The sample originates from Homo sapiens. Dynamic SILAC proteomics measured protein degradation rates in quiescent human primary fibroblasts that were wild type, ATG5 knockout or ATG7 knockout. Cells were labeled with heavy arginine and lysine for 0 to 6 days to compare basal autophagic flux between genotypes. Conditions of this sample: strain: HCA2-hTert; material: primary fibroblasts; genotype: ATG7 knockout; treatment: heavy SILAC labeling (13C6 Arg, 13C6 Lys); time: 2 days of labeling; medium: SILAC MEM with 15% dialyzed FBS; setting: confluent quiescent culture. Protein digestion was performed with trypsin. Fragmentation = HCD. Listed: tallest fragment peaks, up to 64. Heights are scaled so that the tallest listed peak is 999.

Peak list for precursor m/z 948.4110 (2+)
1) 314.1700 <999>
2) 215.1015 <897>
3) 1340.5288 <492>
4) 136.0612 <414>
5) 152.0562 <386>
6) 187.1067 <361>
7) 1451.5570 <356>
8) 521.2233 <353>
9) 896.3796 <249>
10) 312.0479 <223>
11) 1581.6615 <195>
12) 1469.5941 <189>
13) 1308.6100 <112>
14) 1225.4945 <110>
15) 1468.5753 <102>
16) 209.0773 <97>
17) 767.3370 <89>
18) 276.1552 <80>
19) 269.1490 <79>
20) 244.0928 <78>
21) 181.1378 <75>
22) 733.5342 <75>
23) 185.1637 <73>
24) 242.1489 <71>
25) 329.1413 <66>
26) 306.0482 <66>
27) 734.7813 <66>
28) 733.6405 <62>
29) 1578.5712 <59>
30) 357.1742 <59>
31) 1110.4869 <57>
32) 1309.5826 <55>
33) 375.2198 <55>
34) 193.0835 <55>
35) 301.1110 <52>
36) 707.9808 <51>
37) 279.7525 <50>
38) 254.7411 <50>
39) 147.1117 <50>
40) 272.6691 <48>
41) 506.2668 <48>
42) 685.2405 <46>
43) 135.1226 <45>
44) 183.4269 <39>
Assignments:
ion	m/z
y(1) +K	147.1117
y(2) +E	276.1552
y(3) +V	375.2198
y(4) +M	506.2668
y(6) +C[Carbamidomethyl]T	767.3370
y(7) +E	896.3796
y(9) +DV	1110.4869
y(10) +D	1225.4945
y(11) +D	1340.5288
y(12) +Q[Deamidated]	1469.5941
b(2) +DV	215.1015
b(3) +V	314.1700
y(12)-H2O	1451.5570
a(2)	187.1067
Proposed sequence: DVVIQ[Deamidated]DDDVEC[Carbamidomethyl]TMVEK, low, 55%; DVVIQDDDVEC[Carbamidomethyl]TMVEK as its M+1 isotope, low, 40%
Neutral mass: 1894.807 Da